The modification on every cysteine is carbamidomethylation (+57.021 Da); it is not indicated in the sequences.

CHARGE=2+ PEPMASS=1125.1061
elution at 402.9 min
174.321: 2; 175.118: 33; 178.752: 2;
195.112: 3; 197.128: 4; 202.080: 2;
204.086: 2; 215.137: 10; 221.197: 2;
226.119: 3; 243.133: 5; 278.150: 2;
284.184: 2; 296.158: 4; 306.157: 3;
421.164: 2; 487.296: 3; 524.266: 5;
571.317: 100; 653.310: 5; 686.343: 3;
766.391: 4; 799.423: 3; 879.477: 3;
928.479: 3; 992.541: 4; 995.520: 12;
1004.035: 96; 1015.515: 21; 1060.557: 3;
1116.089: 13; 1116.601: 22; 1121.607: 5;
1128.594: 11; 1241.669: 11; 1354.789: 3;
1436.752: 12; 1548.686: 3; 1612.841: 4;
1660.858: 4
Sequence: ELPPTVEELLISNKDPLADR - firm
Modified residues: none
Molecular formula: C99H165N25O34
Theoretical neutral mass: 2248.1951 Da
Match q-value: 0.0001
Order taken from the database: E1-L2, P3-V6, E8-L9, N13-K14, P16-D19
Explained peaks: y1 (175.118), int PP (195.112), int SN (202.080), a2 (215.137), b2 (243.133), int PPT-H2O (278.150), int PPT (296.158), int PPTVE (524.266), y5 (571.317), int PPTVEE (653.310), y6 (686.343), b7 (766.391), y8 (928.479), y18-NH3^2 (995.520), y18^2 (1004.035), y9 (1015.515), prec-H2O^2 (1116.089), prec-H2O^2 M+1 (1116.601), b10 (1121.607), y10 (1128.594), y11 (1241.669), y14 (1612.841), b15-H2O (1660.858)

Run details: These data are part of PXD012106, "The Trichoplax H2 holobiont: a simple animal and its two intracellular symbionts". Species of origin: Trichoplax sp. H2. Recorded for this sample: material: whole animals. The digest was prepared with trypsin. These are HCD spectra acquired on Q Exactive.